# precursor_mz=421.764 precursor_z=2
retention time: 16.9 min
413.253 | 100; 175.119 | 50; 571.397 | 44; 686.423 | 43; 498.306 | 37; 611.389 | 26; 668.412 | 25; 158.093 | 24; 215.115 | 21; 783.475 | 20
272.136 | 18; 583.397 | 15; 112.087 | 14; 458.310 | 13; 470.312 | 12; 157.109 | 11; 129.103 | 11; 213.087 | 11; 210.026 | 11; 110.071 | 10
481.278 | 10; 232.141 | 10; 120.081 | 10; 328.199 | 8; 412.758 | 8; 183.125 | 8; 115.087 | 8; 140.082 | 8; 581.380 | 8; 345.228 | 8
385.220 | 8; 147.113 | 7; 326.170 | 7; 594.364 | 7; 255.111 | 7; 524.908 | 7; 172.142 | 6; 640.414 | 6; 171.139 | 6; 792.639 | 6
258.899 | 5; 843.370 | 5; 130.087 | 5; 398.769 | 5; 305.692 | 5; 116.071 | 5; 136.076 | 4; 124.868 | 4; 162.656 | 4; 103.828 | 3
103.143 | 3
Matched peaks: imm R-NH3 (112.087); y1-H2O (157.109); y1-NH3 (158.093); y1 (175.119); y2-NH3 (215.115); y2 (232.141); b2-NH3 (255.111); b2 (272.136); y3-NH3 (328.199); y3 (345.228); b3 (385.220); prec-H2O++ (412.758); prec-NH3++ (413.253); y4 (458.310); a4 (470.312); b4-NH3 (481.278); b4 (498.306); y5 (571.397); a5 (583.397); b5-NH3 (594.364); b5 (611.389); a6 (640.414); b6 (668.412); y6 (686.423)
Ranked matches:
* RDILLGR (99%)
PTMs: none | Formula: C36H67N13O10 | Calculated monoisotopic mass: 841.5134 Da | Explained intensity: 73% | Bonds covered: 6 of 6 | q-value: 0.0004 | Observed mass: 841.513 Da | Order not fixed by the main ion series: none

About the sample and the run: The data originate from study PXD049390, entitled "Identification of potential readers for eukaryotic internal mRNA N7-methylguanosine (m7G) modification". Organism(s): Homo sapiens. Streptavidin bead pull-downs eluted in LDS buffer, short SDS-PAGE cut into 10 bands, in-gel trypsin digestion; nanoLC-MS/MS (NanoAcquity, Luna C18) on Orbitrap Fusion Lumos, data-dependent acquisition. The proteins were cleaved with trypsin. MS instrument: Orbitrap Fusion Lumos.